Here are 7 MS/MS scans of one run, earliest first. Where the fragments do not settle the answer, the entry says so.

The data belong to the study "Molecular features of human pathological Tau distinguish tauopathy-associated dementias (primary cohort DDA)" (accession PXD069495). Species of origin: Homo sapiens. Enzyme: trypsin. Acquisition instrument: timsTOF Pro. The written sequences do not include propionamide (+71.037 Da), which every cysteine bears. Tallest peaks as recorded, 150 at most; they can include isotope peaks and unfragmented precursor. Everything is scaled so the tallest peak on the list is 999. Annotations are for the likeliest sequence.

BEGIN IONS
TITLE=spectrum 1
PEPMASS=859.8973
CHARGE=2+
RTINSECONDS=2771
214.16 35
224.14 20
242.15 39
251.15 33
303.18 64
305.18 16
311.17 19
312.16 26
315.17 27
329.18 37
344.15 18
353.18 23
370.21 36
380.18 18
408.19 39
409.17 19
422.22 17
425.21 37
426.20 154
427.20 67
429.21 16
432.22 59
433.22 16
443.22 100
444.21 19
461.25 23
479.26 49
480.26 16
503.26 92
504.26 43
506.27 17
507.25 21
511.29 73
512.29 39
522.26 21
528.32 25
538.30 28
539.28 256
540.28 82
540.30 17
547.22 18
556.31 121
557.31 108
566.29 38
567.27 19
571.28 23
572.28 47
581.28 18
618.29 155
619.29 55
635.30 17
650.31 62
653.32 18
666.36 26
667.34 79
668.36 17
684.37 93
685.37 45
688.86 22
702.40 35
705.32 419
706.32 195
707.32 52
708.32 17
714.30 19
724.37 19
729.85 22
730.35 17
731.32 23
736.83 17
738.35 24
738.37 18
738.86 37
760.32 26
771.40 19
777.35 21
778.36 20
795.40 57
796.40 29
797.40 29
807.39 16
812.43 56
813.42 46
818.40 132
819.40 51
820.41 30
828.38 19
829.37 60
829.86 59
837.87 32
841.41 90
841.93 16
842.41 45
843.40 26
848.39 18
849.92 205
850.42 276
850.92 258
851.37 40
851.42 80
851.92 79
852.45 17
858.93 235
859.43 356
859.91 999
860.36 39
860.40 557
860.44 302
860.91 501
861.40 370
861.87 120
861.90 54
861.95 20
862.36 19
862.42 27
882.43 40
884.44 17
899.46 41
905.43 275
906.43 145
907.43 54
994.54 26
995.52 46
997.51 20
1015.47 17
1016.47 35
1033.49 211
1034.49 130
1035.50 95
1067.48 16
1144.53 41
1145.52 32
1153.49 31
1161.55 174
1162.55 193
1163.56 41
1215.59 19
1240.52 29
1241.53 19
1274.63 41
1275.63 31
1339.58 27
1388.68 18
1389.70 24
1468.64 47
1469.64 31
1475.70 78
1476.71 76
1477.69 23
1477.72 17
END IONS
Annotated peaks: y6 at 777.35; y10 at 1153.49; y11 +S at 1240.52; y12 +V at 1339.58; y13 +E at 1468.64; b2 +HL at 251.15; b3 +E at 380.18; b4 +V at 479.26; b5 +S at 566.29; b6 +S at 653.32; b7 +A at 724.37; b10(2+) +SMA at 507.25; y6-NH3 at 760.32; b4-H2O at 461.25; b6-H2O at 635.30; a5 at 538.30; precursor-NH3(2+) at 851.37; y11 isotope at 1241.53; y13 isotope at 1469.64
Putative peptide: HLEVSSASMAEDLCR (confidence 90%)
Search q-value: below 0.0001
Observed mass: 1717.780 Da
Probably mixed in: QISNLQQSISDAEQR, charge 2, m/z 858.93; its peaks: y2 at 303.18; b3 at 329.18; y3 at 432.22; b4 at 443.22; y4 at 503.26; b5 at 556.31; y5 at 618.29; y6 at 705.32; b7 at 812.43; y7 at 818.40; b8 at 899.46; y8 at 905.43; y9 at 1033.49; y10 at 1161.55; y11 at 1274.63; y13 at 1475.70

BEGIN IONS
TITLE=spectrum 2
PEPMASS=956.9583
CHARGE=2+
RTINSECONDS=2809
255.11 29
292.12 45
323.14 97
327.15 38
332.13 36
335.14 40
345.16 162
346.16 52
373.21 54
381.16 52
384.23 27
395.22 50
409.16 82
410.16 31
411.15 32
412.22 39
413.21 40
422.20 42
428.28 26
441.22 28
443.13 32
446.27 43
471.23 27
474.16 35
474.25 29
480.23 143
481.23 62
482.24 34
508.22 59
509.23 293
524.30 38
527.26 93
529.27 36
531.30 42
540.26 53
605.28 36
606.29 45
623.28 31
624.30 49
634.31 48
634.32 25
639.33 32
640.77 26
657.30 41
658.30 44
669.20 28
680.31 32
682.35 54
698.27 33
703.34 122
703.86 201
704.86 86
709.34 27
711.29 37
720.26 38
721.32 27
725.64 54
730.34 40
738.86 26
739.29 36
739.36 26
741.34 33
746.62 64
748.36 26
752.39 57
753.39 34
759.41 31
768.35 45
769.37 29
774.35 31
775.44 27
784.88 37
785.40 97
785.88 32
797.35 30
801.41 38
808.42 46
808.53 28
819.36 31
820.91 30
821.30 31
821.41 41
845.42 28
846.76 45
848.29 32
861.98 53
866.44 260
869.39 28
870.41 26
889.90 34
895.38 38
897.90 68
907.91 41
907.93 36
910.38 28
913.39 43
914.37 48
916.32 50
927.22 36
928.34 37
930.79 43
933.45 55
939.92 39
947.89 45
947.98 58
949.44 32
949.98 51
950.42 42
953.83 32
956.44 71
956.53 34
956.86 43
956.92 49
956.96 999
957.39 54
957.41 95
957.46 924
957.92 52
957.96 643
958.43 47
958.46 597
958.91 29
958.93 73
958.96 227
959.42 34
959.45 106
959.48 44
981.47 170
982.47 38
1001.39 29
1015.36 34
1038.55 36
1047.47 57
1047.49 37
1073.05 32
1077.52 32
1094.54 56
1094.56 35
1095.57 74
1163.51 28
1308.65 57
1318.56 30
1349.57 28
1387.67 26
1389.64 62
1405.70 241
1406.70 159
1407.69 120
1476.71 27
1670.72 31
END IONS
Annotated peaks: y6 at 682.35; y7 +S at 769.37; y8 +P at 866.44; y9 +D at 981.47; y10 +I at 1094.54; y12 +DV at 1308.65; y13 +P at 1405.70; y13(2+) at 703.34; y14(2+) +Y at 784.88; b3 +VCA at 345.16; b4 +Y at 508.22; b5 +P at 605.28; b7 +DV at 819.36; b9 +ID at 1047.49; y10-NH3 at 1077.52; y13-H2O at 1387.67; b3-H2O at 327.15; precursor(2+) at 956.96; internal CAY at 409.16; internal PSAHET at 623.28; b3 isotope at 346.16; precursor(2+) isotope at 957.46; precursor(2+) 2nd isotope at 957.96; precursor(2+) 3rd isotope at 958.46; y9 isotope at 982.47; y13 isotope at 1406.70
Putative peptide: VCAYPDVIDPSAHETPK (confidence 90%)
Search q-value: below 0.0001
Observed mass: 1911.902 Da

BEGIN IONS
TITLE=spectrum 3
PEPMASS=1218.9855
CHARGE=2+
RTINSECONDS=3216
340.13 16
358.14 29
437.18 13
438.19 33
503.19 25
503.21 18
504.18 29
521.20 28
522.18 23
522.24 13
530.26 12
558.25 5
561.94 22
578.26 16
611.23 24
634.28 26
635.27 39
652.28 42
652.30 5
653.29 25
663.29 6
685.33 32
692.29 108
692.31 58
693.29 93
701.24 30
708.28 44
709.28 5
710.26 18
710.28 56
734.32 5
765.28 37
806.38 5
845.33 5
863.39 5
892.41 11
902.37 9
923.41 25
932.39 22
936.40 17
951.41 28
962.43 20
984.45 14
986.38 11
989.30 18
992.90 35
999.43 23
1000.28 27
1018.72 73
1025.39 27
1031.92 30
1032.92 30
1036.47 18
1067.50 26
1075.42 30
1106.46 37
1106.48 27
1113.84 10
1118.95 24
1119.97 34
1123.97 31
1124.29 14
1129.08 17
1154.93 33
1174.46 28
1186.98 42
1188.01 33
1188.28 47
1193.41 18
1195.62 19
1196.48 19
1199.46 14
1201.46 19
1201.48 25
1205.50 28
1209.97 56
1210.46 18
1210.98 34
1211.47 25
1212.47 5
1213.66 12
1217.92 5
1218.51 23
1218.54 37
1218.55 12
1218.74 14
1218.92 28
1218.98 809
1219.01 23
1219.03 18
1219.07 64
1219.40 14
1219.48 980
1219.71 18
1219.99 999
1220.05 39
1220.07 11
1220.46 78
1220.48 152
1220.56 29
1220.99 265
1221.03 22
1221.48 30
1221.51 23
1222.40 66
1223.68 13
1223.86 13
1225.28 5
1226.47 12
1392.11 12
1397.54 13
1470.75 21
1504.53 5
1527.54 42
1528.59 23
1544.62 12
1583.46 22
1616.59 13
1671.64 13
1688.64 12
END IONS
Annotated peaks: y5 at 692.29; y9 at 1106.46; y12 +M(ox)GS at 1397.54; b6 at 652.30; b4-H2O at 358.14; b5-H2O at 521.20; b5-NH3 at 522.18; b6-H2O at 634.28; b6-NH3 at 635.27; b12-H2O at 1226.47; precursor-CH4SO(2+) at 1186.98; precursor-H2O(2+) at 1209.97; precursor-NH3(2+) at 1210.46; precursor(2+) at 1218.98; y5 isotope at 693.29
Putative peptide: SNSSYLGSDEM(ox)GSGDELPCDMR (confidence 50%); alternatively SNSSYLGSDEMGSGDELPCDM(ox)R (confidence 10%)
Observed mass: 2435.956 Da

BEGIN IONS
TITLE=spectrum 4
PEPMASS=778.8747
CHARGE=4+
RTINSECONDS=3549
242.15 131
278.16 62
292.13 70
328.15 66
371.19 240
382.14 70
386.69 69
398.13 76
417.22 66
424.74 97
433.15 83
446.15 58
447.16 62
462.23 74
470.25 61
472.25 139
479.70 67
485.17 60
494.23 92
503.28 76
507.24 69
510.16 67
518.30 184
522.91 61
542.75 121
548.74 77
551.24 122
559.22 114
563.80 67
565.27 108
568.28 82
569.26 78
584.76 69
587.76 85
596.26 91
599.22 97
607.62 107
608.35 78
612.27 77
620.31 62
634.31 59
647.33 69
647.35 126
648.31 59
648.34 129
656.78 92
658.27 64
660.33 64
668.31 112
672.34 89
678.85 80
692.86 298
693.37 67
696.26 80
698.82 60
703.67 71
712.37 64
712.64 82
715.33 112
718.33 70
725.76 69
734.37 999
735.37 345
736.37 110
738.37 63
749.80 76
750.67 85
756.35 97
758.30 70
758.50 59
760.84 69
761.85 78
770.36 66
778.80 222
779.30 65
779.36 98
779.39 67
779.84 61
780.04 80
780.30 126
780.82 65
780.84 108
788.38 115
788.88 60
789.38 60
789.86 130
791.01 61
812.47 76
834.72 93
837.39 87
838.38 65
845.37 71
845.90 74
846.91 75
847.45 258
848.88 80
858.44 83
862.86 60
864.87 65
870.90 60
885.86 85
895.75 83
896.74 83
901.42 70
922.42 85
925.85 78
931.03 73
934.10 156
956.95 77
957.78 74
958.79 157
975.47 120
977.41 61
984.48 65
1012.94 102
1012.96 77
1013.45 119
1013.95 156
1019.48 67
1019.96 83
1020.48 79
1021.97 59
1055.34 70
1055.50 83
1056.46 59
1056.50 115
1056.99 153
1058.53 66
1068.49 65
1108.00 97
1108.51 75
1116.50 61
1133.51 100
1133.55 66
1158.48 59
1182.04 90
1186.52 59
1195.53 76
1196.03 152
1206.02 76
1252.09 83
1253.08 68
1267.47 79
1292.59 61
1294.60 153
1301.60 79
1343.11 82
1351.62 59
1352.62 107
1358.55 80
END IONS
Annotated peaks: y4 at 518.30; y5 +E at 647.33; y6 +S at 734.37; y7 +I at 847.45; y11 at 1292.59; y14(2+) +HMI at 837.39; y17(2+) +QHT at 1020.48; y24(3+) at 934.10; y25(3+) +A at 957.78; b2 +LQ at 242.15; b16(3+) at 607.62; b17(2+) +E at 975.47; b20(2+) +SND at 1133.51; y9-H2O at 1058.53; y18-NH3(2+) at 1055.50; b10-NH3 at 1056.50; b15-NH3(2+) at 845.90; internal AVEA at 371.19; internal ESND at 446.15; y6 isotope at 735.37
Putative peptide: LQAVEALCSSQHTHMIESNDISEETIR (confidence 90%)
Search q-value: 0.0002
Observed mass: 3111.470 Da

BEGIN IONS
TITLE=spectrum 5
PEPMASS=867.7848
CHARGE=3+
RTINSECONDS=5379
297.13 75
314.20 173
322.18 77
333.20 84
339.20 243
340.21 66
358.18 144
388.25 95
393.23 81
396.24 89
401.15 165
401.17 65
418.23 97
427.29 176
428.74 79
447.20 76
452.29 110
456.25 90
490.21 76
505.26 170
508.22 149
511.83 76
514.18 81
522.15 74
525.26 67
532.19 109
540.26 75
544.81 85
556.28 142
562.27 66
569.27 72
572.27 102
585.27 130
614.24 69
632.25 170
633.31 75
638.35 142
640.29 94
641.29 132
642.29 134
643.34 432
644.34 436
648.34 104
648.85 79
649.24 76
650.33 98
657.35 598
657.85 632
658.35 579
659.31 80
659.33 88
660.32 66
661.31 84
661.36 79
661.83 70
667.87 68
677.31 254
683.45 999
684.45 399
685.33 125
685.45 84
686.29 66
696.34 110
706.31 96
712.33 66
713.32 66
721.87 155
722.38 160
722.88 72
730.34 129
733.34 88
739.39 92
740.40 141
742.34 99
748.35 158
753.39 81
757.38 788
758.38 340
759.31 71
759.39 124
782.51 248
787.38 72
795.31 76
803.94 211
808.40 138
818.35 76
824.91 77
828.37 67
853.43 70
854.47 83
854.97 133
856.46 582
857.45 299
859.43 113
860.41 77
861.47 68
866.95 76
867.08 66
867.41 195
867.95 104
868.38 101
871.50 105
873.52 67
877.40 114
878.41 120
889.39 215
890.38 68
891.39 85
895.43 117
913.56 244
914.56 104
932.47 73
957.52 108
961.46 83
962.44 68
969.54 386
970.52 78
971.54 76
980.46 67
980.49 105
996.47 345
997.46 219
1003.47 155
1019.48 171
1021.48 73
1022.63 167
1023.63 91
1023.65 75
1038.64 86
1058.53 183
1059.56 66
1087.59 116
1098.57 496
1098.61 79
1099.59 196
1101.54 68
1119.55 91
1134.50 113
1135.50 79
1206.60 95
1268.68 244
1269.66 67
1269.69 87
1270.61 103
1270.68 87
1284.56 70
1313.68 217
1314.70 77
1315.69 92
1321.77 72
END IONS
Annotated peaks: y4 at 388.25; y7 +PVV at 683.45; y8 +V at 782.51; y9 +M at 913.56; y10 +C at 1087.59; y12 +PE at 1313.68; y12(2+) at 657.35; y13(2+) +E at 721.87; b3 +SIL at 314.20; b4 +I at 427.29; b8 at 859.43; b10 +QA at 1058.53; y12-H2O(2+) at 648.34; b7-H2O at 740.40; b12-H2O at 1270.61; internal PEC at 401.15; y12-H2O(2+) isotope at 648.85; y12(2+) isotope at 657.85; y12(2+) 2nd isotope at 658.35; y7 isotope at 684.45; y7 2nd isotope at 685.45; y13(2+) isotope at 722.38; y13(2+) 2nd isotope at 722.88; y9 isotope at 914.56
Putative peptide: SILIDESTQATEPECMVPVVLGAK (confidence 90%)
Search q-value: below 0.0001
Observed mass: 2600.333 Da
Probably mixed in: SSGTASSVAFTPLQGLEIVNPQAAEK, charge 3, m/z 868.12; its peaks: y6 at 643.34; b8 at 677.31; b9 at 748.35; y7 at 757.38; y9 at 969.54; y10 at 1098.57; b13 at 1206.60; y12 at 1268.68

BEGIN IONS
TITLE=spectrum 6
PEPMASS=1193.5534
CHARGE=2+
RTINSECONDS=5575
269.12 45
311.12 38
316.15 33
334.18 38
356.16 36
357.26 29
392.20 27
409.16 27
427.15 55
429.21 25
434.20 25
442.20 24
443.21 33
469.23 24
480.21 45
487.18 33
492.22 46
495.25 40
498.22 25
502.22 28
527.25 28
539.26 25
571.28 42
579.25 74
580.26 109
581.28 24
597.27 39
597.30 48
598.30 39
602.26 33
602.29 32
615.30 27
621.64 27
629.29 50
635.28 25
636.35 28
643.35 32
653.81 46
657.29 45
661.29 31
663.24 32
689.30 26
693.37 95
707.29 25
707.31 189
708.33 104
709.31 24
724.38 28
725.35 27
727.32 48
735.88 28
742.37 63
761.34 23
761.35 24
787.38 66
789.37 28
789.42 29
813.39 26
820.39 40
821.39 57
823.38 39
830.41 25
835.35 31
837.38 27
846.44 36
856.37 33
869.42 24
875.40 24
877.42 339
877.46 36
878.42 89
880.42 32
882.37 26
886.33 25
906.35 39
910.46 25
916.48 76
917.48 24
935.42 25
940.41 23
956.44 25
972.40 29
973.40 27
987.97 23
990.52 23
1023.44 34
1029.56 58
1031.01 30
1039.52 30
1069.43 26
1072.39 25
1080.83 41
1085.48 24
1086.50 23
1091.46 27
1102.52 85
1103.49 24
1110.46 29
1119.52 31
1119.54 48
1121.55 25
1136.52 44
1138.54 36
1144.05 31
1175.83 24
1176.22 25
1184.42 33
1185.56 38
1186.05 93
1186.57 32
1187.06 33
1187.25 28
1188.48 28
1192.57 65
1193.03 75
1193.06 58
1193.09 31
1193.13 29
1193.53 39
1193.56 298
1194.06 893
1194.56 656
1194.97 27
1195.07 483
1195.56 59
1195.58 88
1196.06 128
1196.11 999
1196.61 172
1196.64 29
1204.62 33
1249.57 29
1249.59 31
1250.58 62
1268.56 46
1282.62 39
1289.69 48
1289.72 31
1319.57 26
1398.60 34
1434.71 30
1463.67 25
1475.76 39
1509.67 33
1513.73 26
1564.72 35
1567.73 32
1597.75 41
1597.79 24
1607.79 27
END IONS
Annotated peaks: y4 at 579.25; y5 +Q at 707.31; y6 +I at 820.39; y7 +G at 877.42; y8 +L at 990.52; y9 +E at 1119.54; y10 +M at 1250.58; y12 +AL at 1434.71; y13 +Y at 1597.75; b4 at 443.21; b6 +TA at 615.30; b9 +CYA at 1023.44; b10 +L at 1136.52; b13 +MEL at 1509.67; y5-H2O at 689.30; y9-NH3 at 1102.52; b6-H2O at 597.30; b11-H2O at 1249.57; a3 at 316.15; b6-H2O isotope at 598.30; y7 isotope at 878.42
Putative peptide: EDVVTACYALMELGIQECTR (confidence 99%)
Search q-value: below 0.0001
Observed mass: 2385.092 Da

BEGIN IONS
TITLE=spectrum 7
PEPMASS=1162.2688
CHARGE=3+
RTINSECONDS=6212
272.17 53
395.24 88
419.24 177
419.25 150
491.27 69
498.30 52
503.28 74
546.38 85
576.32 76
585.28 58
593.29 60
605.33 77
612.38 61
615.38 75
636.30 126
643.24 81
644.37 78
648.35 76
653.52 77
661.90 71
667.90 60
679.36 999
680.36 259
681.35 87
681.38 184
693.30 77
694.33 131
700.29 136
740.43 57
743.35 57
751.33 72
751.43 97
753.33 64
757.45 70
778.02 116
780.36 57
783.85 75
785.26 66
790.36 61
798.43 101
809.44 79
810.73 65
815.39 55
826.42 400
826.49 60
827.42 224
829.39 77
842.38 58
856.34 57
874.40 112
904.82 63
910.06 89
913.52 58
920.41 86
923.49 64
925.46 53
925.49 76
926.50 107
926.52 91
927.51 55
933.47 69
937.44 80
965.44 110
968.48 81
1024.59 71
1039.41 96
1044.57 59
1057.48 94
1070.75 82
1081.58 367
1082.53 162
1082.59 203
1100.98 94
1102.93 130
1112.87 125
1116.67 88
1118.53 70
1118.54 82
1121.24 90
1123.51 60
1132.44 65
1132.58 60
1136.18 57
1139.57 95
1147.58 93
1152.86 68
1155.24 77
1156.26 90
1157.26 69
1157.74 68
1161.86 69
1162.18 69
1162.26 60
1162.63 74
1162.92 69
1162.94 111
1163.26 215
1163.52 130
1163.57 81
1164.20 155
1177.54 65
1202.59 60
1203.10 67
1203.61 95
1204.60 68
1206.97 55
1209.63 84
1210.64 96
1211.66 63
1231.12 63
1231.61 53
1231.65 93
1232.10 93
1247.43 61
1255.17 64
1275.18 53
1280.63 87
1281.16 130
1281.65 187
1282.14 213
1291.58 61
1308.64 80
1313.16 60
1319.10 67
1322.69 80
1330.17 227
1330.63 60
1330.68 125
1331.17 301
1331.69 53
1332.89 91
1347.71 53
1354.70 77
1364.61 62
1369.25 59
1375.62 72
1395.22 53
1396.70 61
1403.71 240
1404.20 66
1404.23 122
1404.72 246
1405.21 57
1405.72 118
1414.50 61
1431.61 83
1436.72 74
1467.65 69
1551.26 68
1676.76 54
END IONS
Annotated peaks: y2 +PR at 272.17; y3 +F at 419.24; y5 +PY at 679.36; y6 +F at 826.42; y7 +V at 925.49; y9 +GV at 1081.58; y10 +Q at 1209.63; y10(2+) at 605.33; y23(2+) at 1275.18; b5 at 694.33; b13(2+) at 783.85; b21(2+) at 1202.59; b22(2+) +G at 1231.12; b23(2+) +V at 1280.63; b24(2+) +V at 1330.17; b25(2+) +F at 1403.71; y24-NH3(2+) at 1331.17; b6-NH3 at 790.36; b15-NH3(2+) at 874.40; b25-NH3(2+) at 1395.22; precursor-H2O(3+) at 1156.26; precursor(3+) at 1162.26; y5 isotope at 680.36; y6 isotope at 827.42; y9 isotope at 1082.59; b21(2+) isotope at 1203.10; b21(2+) 2nd isotope at 1203.61; y10 isotope at 1210.64; b24(2+) isotope at 1330.68
Putative peptide: YKCEVIEGLEDDTVVVALDLQGVVFPYFPR (confidence 90%)
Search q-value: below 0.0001
Observed mass: 3483.785 Da